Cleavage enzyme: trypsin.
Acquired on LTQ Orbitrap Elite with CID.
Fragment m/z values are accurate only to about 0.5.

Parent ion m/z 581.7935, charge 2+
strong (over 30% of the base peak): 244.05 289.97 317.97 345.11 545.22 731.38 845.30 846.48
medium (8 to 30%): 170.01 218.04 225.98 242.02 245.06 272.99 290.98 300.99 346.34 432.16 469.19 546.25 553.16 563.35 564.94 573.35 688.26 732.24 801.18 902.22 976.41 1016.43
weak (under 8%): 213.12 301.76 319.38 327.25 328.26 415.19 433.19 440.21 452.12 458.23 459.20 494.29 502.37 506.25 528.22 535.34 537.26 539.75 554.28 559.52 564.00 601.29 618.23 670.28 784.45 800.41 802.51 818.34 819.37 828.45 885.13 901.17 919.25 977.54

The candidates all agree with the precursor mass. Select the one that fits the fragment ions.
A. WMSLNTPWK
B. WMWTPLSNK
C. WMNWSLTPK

Answer: C
Looking at matched b and y ions, we get 4 for A, 5 for B and 14 for C.

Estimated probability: 99%
Labelled peaks: 244.05 y2 | 345.11 y3 | 458.23 y4 | 545.22 y5 | 272.99 y5(2+) | 731.38 y6 | 845.30 y7 | 976.41 y8 | 317.97 b2 | 432.16 b3 | 618.23 b4 | 818.34 b6 | 919.25 b7 | 1016.43 b8 | 225.98 y2-H2O | 327.25 y3-H2O | 440.21 y4-H2O | 528.22 y5-NH3 | 828.45 y7-NH3 | 415.19 b3-NH3 | 688.26 b5-NH3 | 800.41 b6-H2O | 801.18 b6-NH3 | 901.17 b7-H2O | 902.22 b7-NH3 | 289.97 a2 | 433.19 b3 iso1 | 546.25 y5 iso1 | 732.24 y6 iso1 | 846.48 y7 iso1 | 977.54 y8 iso1